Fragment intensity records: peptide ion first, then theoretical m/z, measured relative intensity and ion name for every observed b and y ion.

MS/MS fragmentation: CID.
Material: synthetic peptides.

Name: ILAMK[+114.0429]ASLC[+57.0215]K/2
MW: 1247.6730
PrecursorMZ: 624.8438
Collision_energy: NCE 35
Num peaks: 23
227.175 230 b2
289.652 30 y5++
298.213 200 b3
307.143 210 y2
336.199 10 b5++
410.721 120 y6++
420.228 140 y3
429.253 40 b4
476.241 250 y7++
507.260 440 y4
511.760 999 y8++
551.791 10 b9++
568.302 500 y9++
578.297 629 y5
671.391 270 b5
742.428 260 b6
820.435 450 y6
829.460 100 b7
942.544 170 b8
951.475 350 y7
1022.512 819 y8
1102.575 170 b9
1135.596 30 y9

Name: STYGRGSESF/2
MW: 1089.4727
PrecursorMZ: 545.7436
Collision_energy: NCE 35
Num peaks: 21
166.086 111 y1
189.087 111 b2
253.118 289 y2
352.150 22 b3
355.167 11 b7++
382.161 44 y3
409.172 22 b4
419.688 22 b8++
451.704 999 y8++
463.204 166 b9++
469.193 22 y4
502.228 122 y9++
526.214 78 y5
565.273 89 b5
622.294 33 b6
682.315 33 y6
709.326 111 b7
739.337 300 y7
838.369 477 b8
902.400 444 y8
925.401 344 b9

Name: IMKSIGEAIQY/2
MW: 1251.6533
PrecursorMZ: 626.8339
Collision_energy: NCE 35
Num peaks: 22
182.081 40 y1
245.132 100 b2
310.140 519 y2
373.227 100 b3
415.726 30 b8++
423.224 140 y3
460.259 60 b4
472.268 120 b9++
494.261 290 y4
504.772 50 y9++
536.297 849 b10++
570.292 90 y10++
573.343 420 b5
680.325 350 y6
759.407 729 b7
793.409 90 y7
830.444 330 b8
880.441 220 y8
943.528 999 b9
1008.536 470 y9
1071.587 190 b10
1139.577 30 y10

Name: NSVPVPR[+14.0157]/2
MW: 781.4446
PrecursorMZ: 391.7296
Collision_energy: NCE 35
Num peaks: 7
202.082 70 b2
241.658 20 y4++
291.192 30 y5++
301.151 579 b3
334.708 10 y6++
482.309 999 y4
581.377 70 y5

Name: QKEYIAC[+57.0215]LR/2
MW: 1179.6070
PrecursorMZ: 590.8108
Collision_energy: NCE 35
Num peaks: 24
175.119 90 y1
257.161 60 b2
260.139 20 y4++
275.137 80 b4++
288.203 90 y2
316.681 40 y5++
331.679 30 b5++
367.198 20 b6++
386.203 180 b3
398.213 20 y6++
447.213 80 b7++
448.234 300 y3
462.734 130 y7++
503.755 60 b8++
519.271 999 y4
526.781 220 y8++
549.267 120 b4
632.355 340 y5
662.351 170 b5
733.388 200 b6
795.418 450 y6
924.461 769 y7
1006.503 60 b8
1052.556 30 y8

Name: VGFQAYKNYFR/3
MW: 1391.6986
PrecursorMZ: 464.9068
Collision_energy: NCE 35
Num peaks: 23
157.097 30 b2
175.119 40 y1
243.129 70 y3++
304.166 40 b3
322.187 120 y2
364.198 260 y5++
397.713 20 b7++
432.224 90 b4
445.730 300 y6++
454.735 40 b8++
481.248 100 y7++
485.251 400 y3
503.261 70 b5
536.267 90 b9++
545.277 130 y8++
599.294 10 y4
609.801 10 b10++
618.812 549 y9++
647.322 999 y10++
666.325 90 b6
727.389 90 y5
890.452 20 y6
961.489 30 y7

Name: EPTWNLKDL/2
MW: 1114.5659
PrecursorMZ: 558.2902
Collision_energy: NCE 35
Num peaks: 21
227.103 90 b2
244.658 110 y4++
247.129 130 y2
301.679 20 y5++
328.150 30 b3
375.224 250 y3
394.719 30 y6++
435.229 50 b7++
445.243 509 y7++
488.308 160 y4
492.743 999 b8++
493.769 220 y8++
514.230 140 b4
602.351 170 y5
628.273 30 b5
741.357 20 b6
788.430 70 y6
869.452 40 b7
889.478 220 y7
984.479 90 b8
986.531 50 y8

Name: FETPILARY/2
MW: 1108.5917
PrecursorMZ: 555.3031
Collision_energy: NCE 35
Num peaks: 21
182.081 130 y1
261.655 30 y4++
277.118 500 b2
318.197 10 y5++
338.182 190 y2
366.724 90 y6++
378.166 579 b3
409.219 150 y3
417.248 420 y7++
464.766 430 b8++
475.219 20 b4
481.769 40 y8++
522.303 150 y4
588.303 50 b5
635.388 50 y5
701.387 90 b6
732.440 999 y6
772.424 60 b7
833.488 639 y7
928.525 160 b8
962.531 20 y8

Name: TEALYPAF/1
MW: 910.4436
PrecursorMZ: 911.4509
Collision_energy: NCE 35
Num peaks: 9
302.135 80 b3
334.176 440 y3
415.219 100 b4
497.239 310 y4
578.282 999 b5
610.324 50 y5
675.335 60 b6
681.361 50 y6
746.372 220 b7

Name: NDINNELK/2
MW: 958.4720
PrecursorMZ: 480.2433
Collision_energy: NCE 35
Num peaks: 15
147.113 50 y1
230.077 400 b2
260.197 120 y2
343.161 490 b3
365.708 30 y6++
389.239 40 y3
423.222 150 y7++
457.204 70 b4
503.282 120 y4
571.247 20 b5
617.325 959 y5
700.290 80 b6
730.409 999 y6
813.374 90 b7
845.436 60 y7